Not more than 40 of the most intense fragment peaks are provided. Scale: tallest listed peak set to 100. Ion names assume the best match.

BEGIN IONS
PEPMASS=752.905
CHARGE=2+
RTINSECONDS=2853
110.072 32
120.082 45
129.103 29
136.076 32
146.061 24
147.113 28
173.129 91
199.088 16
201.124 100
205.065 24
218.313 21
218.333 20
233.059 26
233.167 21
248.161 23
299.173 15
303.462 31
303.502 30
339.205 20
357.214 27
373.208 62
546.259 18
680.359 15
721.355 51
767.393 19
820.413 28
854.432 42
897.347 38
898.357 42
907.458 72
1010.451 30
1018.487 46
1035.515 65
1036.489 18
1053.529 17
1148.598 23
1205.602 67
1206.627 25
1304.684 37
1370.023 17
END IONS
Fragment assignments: y1 = 147.113, y3 = 373.208, y6 = 721.355, y7 = 820.413, y8 = 907.458, y9 = 1035.515, y10 = 1148.598, y11 = 1205.602, y12 = 1304.684, b2 = 201.124, b4 = 357.214, y1-H2O = 129.103, y4-NH3 = 546.259, y9-NH3 = 1018.487, b4-H2O = 339.205, a2 = 173.129, internal-GIQ = 299.173
Peptide call: TVVGIQSVSAW[Trp->Kynurenin]PEK (high)
Elemental formula: C67H109N17O22
Bond coverage: 9 of 13
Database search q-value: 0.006
Source protein: Carnosine dipeptidase 2, isoform A (Cndp2, Q8MT58)
Stretches of unproven order: T1-V2, S9-W11, P12-E13

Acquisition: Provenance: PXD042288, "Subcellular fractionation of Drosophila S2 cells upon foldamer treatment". Source organism: Drosophila melanogaster. Cleavage enzyme: trypsin. Acquisition details: instrument Q Exactive HF, fragmentation HCD.